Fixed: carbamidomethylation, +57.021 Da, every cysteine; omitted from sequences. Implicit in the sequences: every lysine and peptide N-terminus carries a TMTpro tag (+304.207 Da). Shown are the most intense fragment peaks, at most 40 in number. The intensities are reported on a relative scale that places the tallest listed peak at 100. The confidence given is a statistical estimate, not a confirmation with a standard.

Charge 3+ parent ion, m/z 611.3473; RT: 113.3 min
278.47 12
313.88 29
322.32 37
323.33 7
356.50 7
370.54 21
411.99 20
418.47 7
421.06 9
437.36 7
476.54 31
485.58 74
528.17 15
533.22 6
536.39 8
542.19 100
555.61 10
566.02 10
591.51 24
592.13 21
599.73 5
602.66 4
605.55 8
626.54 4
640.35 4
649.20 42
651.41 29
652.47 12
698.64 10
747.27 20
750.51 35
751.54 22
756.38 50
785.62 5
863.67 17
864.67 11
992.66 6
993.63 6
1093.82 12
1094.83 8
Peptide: LHALTELVDVDFR (0.99)
Chemical formula: C77[13C]7H135N19[15N]2O24; Calculated mass: 1831.0164 Da; Mass error: +2.0 ppm; Matched intensity: 83%; Bond coverage: 11 of 12; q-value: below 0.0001; Protein: Centrosomal protein of 72 kDa (CEP72, Q9P209); Species: Homo sapiens; Order taken from the database: F12-R13
Ion assignments: 278.47: b(2)^2+ | 313.88: b(3)^2+ | 322.32: y(2) | 370.54: b(4)^2+ | 418.47: b(1) | 421.06: b(5)^2+ | 437.36: y(3) | 476.54: b(6)-H2O^2+ | 485.58: b(6)^2+ | 533.22: b(7)-H2O^2+ | 536.39: y(4) | 542.19: b(7)^2+ | 555.61: b(2) | 591.51: b(8)^2+ | 605.55: precursor-H2O^3+ | 626.54: b(3) | 649.20: b(9)^2+ | 651.41: y(5) | 652.47: y(5) 13C | 698.64: b(10)^2+ | 747.27: b(11)-H2O^2+ | 750.51: y(6) | 756.38: b(11)^2+ | 863.67: y(7) | 864.67: y(7) 13C | 992.66: y(8) | 1093.82: y(9) | 1094.83: y(9) 13C

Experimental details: The sample derives from Homo sapiens. Recorded for this sample: strain: Ramos; material: cells. The proteins had been digested by trypsin. Fragment ions were generated by CID. Fragment tolerance: 0.5 m/z.